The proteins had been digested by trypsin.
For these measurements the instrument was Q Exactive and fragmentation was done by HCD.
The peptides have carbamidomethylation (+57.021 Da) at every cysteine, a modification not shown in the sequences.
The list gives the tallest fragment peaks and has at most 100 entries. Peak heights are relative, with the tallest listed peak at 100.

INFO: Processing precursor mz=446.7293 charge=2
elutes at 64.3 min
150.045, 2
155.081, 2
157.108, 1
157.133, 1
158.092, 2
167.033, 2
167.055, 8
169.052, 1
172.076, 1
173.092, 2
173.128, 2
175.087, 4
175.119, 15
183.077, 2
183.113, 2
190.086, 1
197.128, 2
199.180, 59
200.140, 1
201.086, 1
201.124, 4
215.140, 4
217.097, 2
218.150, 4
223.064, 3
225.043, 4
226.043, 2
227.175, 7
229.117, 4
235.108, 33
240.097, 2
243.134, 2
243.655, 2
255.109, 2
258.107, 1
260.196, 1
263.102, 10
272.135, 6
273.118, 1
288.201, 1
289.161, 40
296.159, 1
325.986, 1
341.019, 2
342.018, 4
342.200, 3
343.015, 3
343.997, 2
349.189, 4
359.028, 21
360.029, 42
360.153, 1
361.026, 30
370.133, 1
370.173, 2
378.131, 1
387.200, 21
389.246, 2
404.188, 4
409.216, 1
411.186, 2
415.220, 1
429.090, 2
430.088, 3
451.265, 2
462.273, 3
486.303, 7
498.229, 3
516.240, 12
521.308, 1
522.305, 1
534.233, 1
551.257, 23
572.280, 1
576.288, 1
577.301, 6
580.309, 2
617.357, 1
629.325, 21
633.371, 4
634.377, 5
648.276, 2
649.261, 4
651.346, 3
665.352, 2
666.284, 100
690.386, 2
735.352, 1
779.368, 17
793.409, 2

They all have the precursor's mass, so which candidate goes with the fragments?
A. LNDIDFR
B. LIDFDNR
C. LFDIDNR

LIDFDNR, labeled B. For the b and y ions, the match counts are 2 for A, 8 for B and 4 for C.

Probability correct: 0.99
Peak assignments: y1-H2O 157.108 | y1-NH3 158.092 | y1 175.119 | a2 199.180 | internal-ID-CO 201.124 | b2 227.175 | internal-ID 229.117 | internal-DF-CO 235.108 | internal-DF 263.102 | y2-NH3 272.135 | y2 289.161 | b3 342.200 | internal-DFD 378.131 | y3 404.188 | y4-NH3 534.233 | y4 551.257 | y5-H2O 648.276 | y5-NH3 649.261 | y5 666.284 | y6 779.368